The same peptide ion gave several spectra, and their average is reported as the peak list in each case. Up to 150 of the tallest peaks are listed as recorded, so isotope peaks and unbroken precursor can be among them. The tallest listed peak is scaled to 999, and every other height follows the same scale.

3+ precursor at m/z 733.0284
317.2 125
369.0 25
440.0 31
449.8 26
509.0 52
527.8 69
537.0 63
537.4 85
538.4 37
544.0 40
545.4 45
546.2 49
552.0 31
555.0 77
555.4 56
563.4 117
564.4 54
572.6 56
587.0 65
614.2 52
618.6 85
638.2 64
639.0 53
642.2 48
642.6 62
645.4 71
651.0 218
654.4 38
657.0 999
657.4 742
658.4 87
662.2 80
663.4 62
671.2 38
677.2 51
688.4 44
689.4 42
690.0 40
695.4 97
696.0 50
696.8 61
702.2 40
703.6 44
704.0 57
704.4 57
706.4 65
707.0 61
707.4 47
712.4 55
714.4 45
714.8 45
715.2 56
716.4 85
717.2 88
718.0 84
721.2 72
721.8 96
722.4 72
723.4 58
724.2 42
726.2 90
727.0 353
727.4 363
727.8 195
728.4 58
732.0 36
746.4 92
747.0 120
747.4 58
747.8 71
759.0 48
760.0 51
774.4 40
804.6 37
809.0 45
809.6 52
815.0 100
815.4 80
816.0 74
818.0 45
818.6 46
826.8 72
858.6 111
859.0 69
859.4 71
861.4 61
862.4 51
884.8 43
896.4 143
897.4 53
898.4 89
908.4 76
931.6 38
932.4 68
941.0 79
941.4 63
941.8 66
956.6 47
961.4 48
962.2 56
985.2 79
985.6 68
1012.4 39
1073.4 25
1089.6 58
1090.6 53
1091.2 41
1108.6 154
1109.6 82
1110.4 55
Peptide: IDGPVSHGPTKPDSFVMDAAR
P(correct): 99%
Order not shown by the fragments: I1-D2, G3-V5, G8-T10, P12-D13, S14-V16, M17-D18, A19-R21
Annotated peaks:
y(3)	317.2
y(5)	563.4
y(8)	896.4
y(10)	1108.6
y(11)++	618.6
y(14)++	746.4
y(15)++	815.0
y(16)++	858.6
y(19)+++	657.0
b(7)	706.4
b(11)	1089.6
parent-H2O+++	727.4
y(5) 13C	564.4
y(8) 13C	897.4
y(10) 13C	1109.6

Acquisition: Species sampled: Danio rerio. The method of fragmentation was CID. The fragment scans are low resolution (about ±0.5 m/z).